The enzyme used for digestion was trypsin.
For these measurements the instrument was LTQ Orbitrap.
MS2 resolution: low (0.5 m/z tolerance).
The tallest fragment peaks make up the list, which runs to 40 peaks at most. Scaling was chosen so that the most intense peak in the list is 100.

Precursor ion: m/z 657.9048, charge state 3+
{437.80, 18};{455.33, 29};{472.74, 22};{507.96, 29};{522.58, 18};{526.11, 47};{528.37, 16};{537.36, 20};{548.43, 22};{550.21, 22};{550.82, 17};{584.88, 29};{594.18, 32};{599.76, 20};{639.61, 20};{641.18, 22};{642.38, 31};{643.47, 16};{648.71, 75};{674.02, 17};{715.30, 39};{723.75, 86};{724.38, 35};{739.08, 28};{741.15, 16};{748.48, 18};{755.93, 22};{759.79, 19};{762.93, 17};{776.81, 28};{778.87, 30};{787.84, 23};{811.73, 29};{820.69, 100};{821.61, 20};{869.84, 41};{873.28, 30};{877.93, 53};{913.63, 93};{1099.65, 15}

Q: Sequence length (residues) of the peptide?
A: Number of residues: 17.

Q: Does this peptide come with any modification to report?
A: Yes. What should be reported: phosphorylation on S11.

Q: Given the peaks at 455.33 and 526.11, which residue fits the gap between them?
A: Subtraction gives 70.78, which matches the residue mass of alanine (A) (71.04).

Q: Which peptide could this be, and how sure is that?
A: AYYGADEEEAS(+79.97)DEEDAK
Confidence: near certain

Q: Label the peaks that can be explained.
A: 820.69 (b14++), 913.63 (b16++), 723.75 (y12++), 877.93 (b15++), 526.11 (b5+), 642.38 (b12-H3PO4++), 873.28 (y7+), 455.33 (b4+), 584.88 (b11-H3PO4++), 787.84 (y14++), 641.18 (b6+), 755.93 (b13++), 550.21 (b10++), 472.74 (y8++), 537.36 (y9++)

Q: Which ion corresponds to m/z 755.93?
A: For m/z 755.93, the assignment is b13++: the first 13 residues (AYYGADEEEASDE), charge 2+.

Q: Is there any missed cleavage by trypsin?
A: No.